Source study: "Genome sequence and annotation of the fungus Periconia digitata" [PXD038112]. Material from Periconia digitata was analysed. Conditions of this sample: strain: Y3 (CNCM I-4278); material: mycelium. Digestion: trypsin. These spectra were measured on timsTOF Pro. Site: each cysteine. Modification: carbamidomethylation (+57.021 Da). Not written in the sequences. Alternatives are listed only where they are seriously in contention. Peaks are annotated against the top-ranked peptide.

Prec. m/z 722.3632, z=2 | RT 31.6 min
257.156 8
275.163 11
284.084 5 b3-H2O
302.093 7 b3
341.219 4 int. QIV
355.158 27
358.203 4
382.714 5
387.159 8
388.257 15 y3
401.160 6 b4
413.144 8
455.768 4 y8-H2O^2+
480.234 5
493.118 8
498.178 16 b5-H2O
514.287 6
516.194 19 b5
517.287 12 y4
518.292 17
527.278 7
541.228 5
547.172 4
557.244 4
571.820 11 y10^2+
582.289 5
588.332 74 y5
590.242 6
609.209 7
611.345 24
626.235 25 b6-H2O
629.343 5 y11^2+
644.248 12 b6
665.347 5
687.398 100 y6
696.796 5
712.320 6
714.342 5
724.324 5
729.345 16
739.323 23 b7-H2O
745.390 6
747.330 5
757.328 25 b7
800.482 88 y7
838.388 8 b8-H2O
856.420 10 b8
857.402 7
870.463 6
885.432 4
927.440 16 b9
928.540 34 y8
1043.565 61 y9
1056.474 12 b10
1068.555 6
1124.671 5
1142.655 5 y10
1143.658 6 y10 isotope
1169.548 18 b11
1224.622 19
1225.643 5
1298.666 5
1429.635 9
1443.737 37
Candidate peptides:
#1 EGDVDQIVAEIQK (prob. 0.99)
Modifications: none
Formula: C61H102N16O24
Calculated monoisotopic mass: 1442.7253 Da
Error: -9.3 ppm
Cleavages seen: 10 of 12
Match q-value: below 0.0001
From protein: D-isomer specific 2-hydroxyacid dehydrogenase NAD-binding domain-containing protein (PDIGIT_LOCUS1772, A0A9W4U5I2)
Location: 29-41
Taxon: Periconia digitata